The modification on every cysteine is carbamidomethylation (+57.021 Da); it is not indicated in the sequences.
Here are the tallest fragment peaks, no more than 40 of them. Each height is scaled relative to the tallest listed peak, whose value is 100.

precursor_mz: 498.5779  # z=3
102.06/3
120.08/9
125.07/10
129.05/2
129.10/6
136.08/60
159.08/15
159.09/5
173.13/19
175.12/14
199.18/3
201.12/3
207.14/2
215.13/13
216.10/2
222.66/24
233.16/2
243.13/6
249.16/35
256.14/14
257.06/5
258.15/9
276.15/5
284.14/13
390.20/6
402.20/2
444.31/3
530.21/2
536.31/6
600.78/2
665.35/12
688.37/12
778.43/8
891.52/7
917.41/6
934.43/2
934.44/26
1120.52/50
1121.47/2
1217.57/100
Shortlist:
1) YLPWMDEDIRR	very strong
Share of listed intensity explained: 70%
Bond coverage: 7 of 10
Source protein: Sodium stibogluconate resistance protein (Tb07.27E10.660, Q57ZF5)
What each peak is: 102.06 [E immonium], 136.08 [Y immonium], 159.09 [W immonium], 175.12 [y1], 222.66 [y3^2], 249.16 [a2], 256.14 [PW-CO internal], 284.14 [PW internal], 402.20 [y6^2], 444.31 [y3], 530.21 [PWMD internal], 600.78 [y9-NH3^2], 688.37 [y5], 917.41 [y7-NH3], 934.44 [y7], 1120.52 [y8], 1217.57 [y9]

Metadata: The sample under study is from Trypanosoma brucei. Sample conditions: material: cells; time: bloodstream form. Protease used: trypsin. Instrument for these spectra: Q Exactive. Charge deconvolution was applied to those fragments whose charge was readable.